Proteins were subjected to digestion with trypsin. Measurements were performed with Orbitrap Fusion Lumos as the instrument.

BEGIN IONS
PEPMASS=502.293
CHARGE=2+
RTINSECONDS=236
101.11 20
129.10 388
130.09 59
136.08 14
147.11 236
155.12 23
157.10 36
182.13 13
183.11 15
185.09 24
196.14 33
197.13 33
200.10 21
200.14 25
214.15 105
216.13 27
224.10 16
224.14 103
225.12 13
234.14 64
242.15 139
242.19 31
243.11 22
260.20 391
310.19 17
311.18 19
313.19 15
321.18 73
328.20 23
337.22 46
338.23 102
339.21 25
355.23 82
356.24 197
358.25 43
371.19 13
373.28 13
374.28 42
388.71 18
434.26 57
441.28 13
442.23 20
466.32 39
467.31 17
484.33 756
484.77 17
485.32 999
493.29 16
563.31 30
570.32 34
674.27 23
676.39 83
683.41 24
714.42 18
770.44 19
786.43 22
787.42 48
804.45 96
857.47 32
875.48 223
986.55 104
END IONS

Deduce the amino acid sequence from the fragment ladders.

The precursor sits at m/z 502.293 with charge 2+, so the neutral mass is 1002.571 Da.

The y ladder begins at 19.018 (water plus a proton) and is read from the C-terminus:
y1 147.11: +128.09 = K
y2 234.14: +87.03 = S
y3 321.18: +87.04 = S
y4 434.26: +113.08 = L/I
y5 563.31: +129.05 = E
y6 676.39: +113.08 = L/I
y7 804.45: +128.06 = Q
y8 875.48: +71.03 = A
Mass difference, last y ion to MH+: 128.10 = K

b series, reading in from the N-terminus, initial value a proton (1.007):
b2 200.14: +199.13 = a gap, perhaps A + K
b3 328.20: +128.06 = Q
b4 441.28: +113.08 = L/I
b5 570.32: +129.04 = E
b6 683.41: +113.09 = L/I
b7 770.44: +87.03 = S
b8 857.47: +87.03 = S
MH+ minus water minus the last b ion: 128.10 = K

matched_peptide = KAQLELSSK; calculated_mass = 1002.571 Da. Note that the steps do not separate L from I.

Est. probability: 99%
Fragment ions: 147.11 = y1, 234.14 = y2, 321.18 = y3, 434.26 = y4, 563.31 = y5, 676.39 = y6, 804.45 = y7, 875.48 = y8, 200.14 = b2, 328.20 = b3, 441.28 = b4, 570.32 = b5, 683.41 = b6, 770.44 = b7, 857.47 = b8, 129.10 = y1-18, 130.09 = y1-17, 216.13 = y2-18, 786.43 = y7-18, 787.42 = y7-17, 182.13 = b2-18, 183.11 = b2-17, 310.19 = b3-18, 311.18 = b3-17, 101.11 = a1, 493.29 = prec-18(2+), 313.19 = internal-AQL, 371.19 = internal-QLE, 442.23 = internal-AQLE